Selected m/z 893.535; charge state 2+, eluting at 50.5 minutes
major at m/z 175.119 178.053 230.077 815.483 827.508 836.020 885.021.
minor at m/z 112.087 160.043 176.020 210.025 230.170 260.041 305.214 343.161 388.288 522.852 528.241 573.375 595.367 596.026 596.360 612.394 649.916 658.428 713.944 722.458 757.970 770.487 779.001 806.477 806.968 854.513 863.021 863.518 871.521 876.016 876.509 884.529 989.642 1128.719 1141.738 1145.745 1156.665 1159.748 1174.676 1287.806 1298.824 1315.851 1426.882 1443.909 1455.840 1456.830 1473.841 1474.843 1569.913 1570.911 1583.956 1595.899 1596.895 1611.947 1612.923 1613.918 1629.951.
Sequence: DNIQGITK[+304.2071]PAIRR, high
Molecular formula: C71[13C]7H137N23[15N]2O22 | Theoretical neutral mass: 1785.0546 Da | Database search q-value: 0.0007 | Neutral mass: 1785.055 Da
Peaks accounted for:
y1	175.12
y5	612.39
y6 2+	522.85
y7	1145.75
y7 2+	573.38
y9	1315.85
y9 2+	658.43
y10	1443.91
y10 2+	722.46
y11 2+	779.00
y12 2+	836.02
b2	230.08
b3	343.16
b5	528.24
b8	1174.68
b11	1455.84
b12	1611.95
b12 2+	806.48
y5-NH3	595.37
y7-NH3	1128.72
y9-NH3	1298.82
y9-NH3 2+	649.92
y10-NH3	1426.88
y10-NH3 2+	713.94
y11-NH3 2+	770.49
y12-NH3 2+	827.51
b8-H2O	1156.67
a12	1583.96
precursor-H2O 2+	884.53
precursor-NH3 2+	885.02
immonium R-NH3	112.09
whole tag	305.21
b11 M+1	1456.83

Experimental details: Species in the dataset: Acyrthosiphon pisum and Mus musculus. Sample details: material: tissue membrane protein fraction (pooled TMT mix of six tissues); tmt channels: kidney, heart, brain, liver, brown adipose tissue, white adipose tissue (2 replicates each), tissue mixture; extract: SDC-ACE enriched de-palmitoylated peptides; method: TMTpro labelling, high pH RP fractionation, Orbitrap Exploris 480, HCD; fraction: high pH fraction 04. Proteins were subjected to digestion with trypsin. Ions fragmented via HCD.